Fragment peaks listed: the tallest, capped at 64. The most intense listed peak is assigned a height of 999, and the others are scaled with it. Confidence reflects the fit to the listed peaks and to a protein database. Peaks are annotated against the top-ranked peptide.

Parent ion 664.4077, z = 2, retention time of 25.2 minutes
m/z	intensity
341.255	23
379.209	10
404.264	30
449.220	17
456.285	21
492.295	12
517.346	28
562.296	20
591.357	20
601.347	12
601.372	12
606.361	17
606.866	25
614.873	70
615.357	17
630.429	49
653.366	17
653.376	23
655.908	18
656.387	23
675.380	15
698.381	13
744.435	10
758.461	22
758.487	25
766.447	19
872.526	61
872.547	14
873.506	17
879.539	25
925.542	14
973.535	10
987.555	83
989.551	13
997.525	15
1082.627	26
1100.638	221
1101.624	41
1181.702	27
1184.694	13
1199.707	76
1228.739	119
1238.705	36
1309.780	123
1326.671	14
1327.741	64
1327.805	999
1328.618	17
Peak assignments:
404.264  y3 +TRK
517.346  y4 +I
630.429  y5 +I
758.487  y6 +Q
872.526  y7 +N
987.555  y8 +D
1100.638  y9 +I
1228.739  y10 +K
614.873  y10^2+
341.255  b3 +VKI
456.285  b4 +D
698.381  b6 +NQ
1181.702  b10
591.357  b10^2+
1082.627  y9-H2O
606.361  y10-NH3^2+
1327.805  precursor
606.866  y10-NH3^2+ isotope
Top hit: VKIDNQIITRK
Probability: 99%
Modifications: none
Calculated mass: 1326.7983 Da
Mass error: +1.9 ppm
Share of listed intensity explained: 72%
Bonds covered: 9 of 10
Observed mass: 1326.801 Da
Order not shown by the fragments: T9-R10

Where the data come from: Sampled organism(s): Chryseobacterium nematophagum. Enzyme used for proteolysis: trypsin. Spectra from timsTOF HT.